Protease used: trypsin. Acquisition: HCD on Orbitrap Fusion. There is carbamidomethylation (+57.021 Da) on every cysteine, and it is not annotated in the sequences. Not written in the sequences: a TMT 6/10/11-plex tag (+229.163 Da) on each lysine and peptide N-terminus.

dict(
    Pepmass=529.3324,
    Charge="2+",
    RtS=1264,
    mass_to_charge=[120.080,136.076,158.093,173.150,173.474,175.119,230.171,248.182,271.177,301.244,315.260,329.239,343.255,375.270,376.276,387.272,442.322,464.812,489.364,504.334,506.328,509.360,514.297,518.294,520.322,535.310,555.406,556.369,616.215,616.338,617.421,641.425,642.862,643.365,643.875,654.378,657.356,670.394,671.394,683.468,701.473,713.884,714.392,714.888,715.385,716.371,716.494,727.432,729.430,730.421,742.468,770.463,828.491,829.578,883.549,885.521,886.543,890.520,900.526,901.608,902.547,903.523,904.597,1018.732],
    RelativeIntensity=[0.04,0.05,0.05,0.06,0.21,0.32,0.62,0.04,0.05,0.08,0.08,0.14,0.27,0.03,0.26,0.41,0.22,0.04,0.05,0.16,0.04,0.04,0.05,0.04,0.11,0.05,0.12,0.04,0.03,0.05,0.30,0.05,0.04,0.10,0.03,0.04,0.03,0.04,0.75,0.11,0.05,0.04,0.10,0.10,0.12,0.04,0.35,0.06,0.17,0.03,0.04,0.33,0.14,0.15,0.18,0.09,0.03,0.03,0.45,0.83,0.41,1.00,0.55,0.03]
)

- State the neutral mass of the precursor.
  A neutral mass of 1056.650 Da follows from (m/z − 1.00728) × 2.

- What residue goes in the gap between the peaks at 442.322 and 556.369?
  The gap amounts to 114.047; the matching residue is asparagine (N) at residue mass 114.043.

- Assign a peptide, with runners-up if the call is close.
  VLNDVIR, probability 99%

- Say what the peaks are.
  y1 at 175.119 | y3 at 387.272 | y5 at 616.338 | y6 at 729.430 | b1 at 329.239 | b2 at 442.322 | b3 at 556.369 | b4 at 671.394 | b5 at 770.463 | b6 at 883.549 | y1-NH3 at 158.093 | y2-NH3 at 271.177 | b4-NH3 at 654.378 | a1 at 301.244 | a5 at 742.468 | precursor-H2O^2 at 520.322 | whole tag at 230.171

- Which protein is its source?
  Protein OSCP1 (CHLRE_17g732100v5, A0A2K3CR17), residues 33 to 39.

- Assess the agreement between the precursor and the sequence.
  The calculated m/z comes out at 529.3320, for an error of +0.8 ppm.

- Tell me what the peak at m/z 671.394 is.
  That peak, m/z 671.394, is b4: the first 4 residues (VLND), charge 1+.

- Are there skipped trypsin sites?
  No.